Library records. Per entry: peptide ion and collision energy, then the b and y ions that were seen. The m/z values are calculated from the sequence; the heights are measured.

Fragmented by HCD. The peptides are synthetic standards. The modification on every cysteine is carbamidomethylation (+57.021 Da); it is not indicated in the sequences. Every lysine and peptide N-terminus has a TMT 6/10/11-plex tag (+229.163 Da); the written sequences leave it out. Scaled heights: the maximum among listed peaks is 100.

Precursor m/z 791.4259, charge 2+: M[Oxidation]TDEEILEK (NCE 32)
376.276(100) [y1]
989.572(80) [y6]
618.402(64) [y3]
1104.599(64) [y7]
505.318(56) [y2]
1205.646(46) [y8]
731.486(38) [y4]
860.529(29) [y5]
593.280(27) [b3]
377.206(21) [b1]
851.365(20) [b5]
964.449(14) [b6]
1077.534(9) [b7]
722.323(7) [b4]
478.253(5) [b2]

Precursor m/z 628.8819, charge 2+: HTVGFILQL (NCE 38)
771.435(100) [b5]
884.519(44) [b6]
386.221(43) [b5++]
624.367(42) [b4]
312.687(28) [b4++]
442.763(16) [b6++]
567.345(15) [b3]
468.277(14) [b2]
367.229(13) [b1]
997.603(12) [b7]
260.160(11) [y2]
132.102(5) [y1]
373.245(2) [y3]
499.305(1) [b7++]

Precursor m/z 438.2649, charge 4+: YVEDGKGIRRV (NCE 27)
338.896(100) [y7+++]
736.371(23) [b4]
377.238(21) [y8+++]
621.345(10) [b3]
492.302(7) [b2]
393.234(5) [b1]
420.252(2) [y9+++]
453.275(1) [y10+++]
575.829(1) [b6++]

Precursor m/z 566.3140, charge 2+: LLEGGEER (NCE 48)
175.119(100) [y1]
343.254(71) [b1]
304.162(63) [y2]
456.338(34) [b2]
547.247(28) [y5]
585.381(18) [b3]
699.424(17) [b5]
642.402(13) [b4]
789.374(9) [y7]
676.290(6) [y6]
828.466(5) [b6]
490.226(3) [y4]
433.204(2) [y3]

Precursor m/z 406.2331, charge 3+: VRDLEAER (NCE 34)
175.119(100) [y1]
300.687(73) [b3++]
521.790(71) [b7++]
375.199(66) [y3]
504.241(51) [y4]
421.750(45) [b5++]
457.269(42) [b6++]
617.325(29) [y5]
243.174(22) [b2++]
304.162(11) [y2]
732.352(11) [y6]
329.239(10) [b1]
357.229(6) [b4++]
444.730(4) [y7++]
842.493(2) [b5]

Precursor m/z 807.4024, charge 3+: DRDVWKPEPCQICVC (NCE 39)
179.048(100) [y1]
629.869(31) [b6++]
308.666(27) [b3++]
742.917(27) [b8++]
345.197(22) [b1]
278.117(20) [y2]
616.325(14) [b3]
935.488(12) [b11++]
871.458(8) [b10++]
901.473(8) [b5]
501.298(6) [b2]
251.153(5) [b2++]
438.148(4) [y3]
678.395(4) [b7++]
715.394(4) [b4]
451.240(3) [b5++]
791.443(3) [b9++]
1258.731(3) [b6]
358.200(2) [b4++]
992.030(1) [b12++]
1484.826(1) [b8]

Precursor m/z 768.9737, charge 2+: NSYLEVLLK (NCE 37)
836.435(100) [b5]
376.276(88) [y1]
935.504(70) [b6]
489.360(57) [y2]
602.444(57) [y3]
594.308(54) [b3]
1048.588(47) [b7]
344.213(46) [b1]
431.245(46) [b2]
707.393(42) [b4]
701.512(37) [y4]
830.555(30) [y5]
943.639(24) [y6]
1161.672(17) [b8]
1193.734(12) [y8]
1106.702(11) [y7]

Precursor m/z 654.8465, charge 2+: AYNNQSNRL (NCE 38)
301.207(100) [b1]
589.299(80) [b8++]
464.271(65) [b2]
578.314(63) [b3]
692.357(62) [b4]
820.415(57) [b5]
1008.486(57) [y8]
845.422(35) [y7]
907.447(32) [b6]
1021.490(26) [b7]
617.337(19) [y5]
731.379(18) [y6]
288.203(17) [y2]
489.278(15) [y4]
402.246(14) [y3]

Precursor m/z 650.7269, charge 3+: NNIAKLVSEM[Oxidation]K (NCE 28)
606.397(100) [b7++]
556.863(60) [b6++]
500.321(20) [b5++]
739.386(20) [y4]

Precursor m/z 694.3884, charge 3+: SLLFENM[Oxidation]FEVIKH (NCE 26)
156.077(100) [y1]
963.544(79) [b12++]
513.335(51) [y2]
626.419(43) [y3]
725.487(34) [y4]
543.370(26) [b3]
690.439(26) [b4]
819.481(26) [b5]
854.530(26) [y5]
363.247(23) [y4++]
933.524(21) [b6]
313.713(17) [y3++]
1080.560(17) [b7]
501.303(15) [y6++]
257.171(13) [y2++]
631.842(13) [y8++]
1001.598(13) [y6]
427.768(9) [y5++]
574.820(9) [y7++]
1356.671(9) [b9]

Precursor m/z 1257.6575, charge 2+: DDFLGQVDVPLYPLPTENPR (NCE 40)
460.224(100) [b2]
1119.552(73) [b8]
1296.695(51) [y11]
607.292(46) [b3]
1395.763(44) [y12]
905.457(37) [b6]
923.495(32) [y8]
720.377(31) [b4]
777.398(23) [b5]
272.172(19) [y2]
345.197(19) [b1]
1218.620(18) [b9]
386.215(15) [y3]
1086.558(11) [y9]
175.119(10) [y1]
1004.525(10) [b7]
1510.790(10) [y13]
1794.938(7) [y16]
1609.858(6) [y14]
1199.642(4) [y10]
515.257(3) [y4]
826.442(3) [y7]
1428.757(3) [b11]
1801.957(3) [b14]
616.305(2) [y5]
1315.673(2) [b10]
1591.821(2) [b12]
1737.917(2) [y15]
1908.023(2) [y17]

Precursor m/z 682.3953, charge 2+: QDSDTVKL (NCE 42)
675.315(100) [b4]
473.256(82) [b2]
489.360(65) [y2]
689.476(48) [y4]
776.362(48) [b5]
358.229(44) [b1]
875.431(30) [b6]
891.535(29) [y6]
588.428(21) [y3]
616.848(18) [b7++]
1006.562(15) [y7]
560.288(11) [b3]
804.503(8) [y5]
132.102(2) [y1]

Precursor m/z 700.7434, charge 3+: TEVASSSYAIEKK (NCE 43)
460.260(100) [b2]
376.276(56) [y1]
559.329(44) [b3]
331.218(41) [b1]
630.366(34) [b4]
367.270(18) [y2++]
717.398(17) [b5]
733.534(14) [y2]
891.462(14) [b7]
862.576(13) [y3]
1125.562(12) [b9]
804.430(11) [b6]
488.334(8) [y4++]
975.660(8) [y4]
431.792(7) [y3++]
523.852(7) [y5++]
1046.697(7) [y5]
1054.525(7) [b8]
735.932(5) [y9++]
771.451(5) [y10++]
1238.647(4) [b10]
605.384(3) [y6++]
648.900(3) [y7++]
692.416(3) [y8++]
1209.761(3) [y6]
820.985(2) [y11++]
862.977(2) [b12++]
1296.793(2) [y7]
1367.689(2) [b11]
1383.825(2) [y8]
885.506(1) [y12++]

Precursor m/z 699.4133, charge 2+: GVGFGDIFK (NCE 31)
762.398(100) [b6]
636.428(85) [y3]
1012.567(50) [y7]
386.260(35) [b2]
376.276(31) [y1]
523.344(29) [y2]
808.477(27) [y5]
875.482(22) [b7]
590.350(19) [b4]
1022.551(18) [b8]
287.192(17) [b1]
443.282(15) [b3]
955.545(15) [y6]
751.455(11) [y4]
1111.635(11) [y8]
647.371(3) [b5]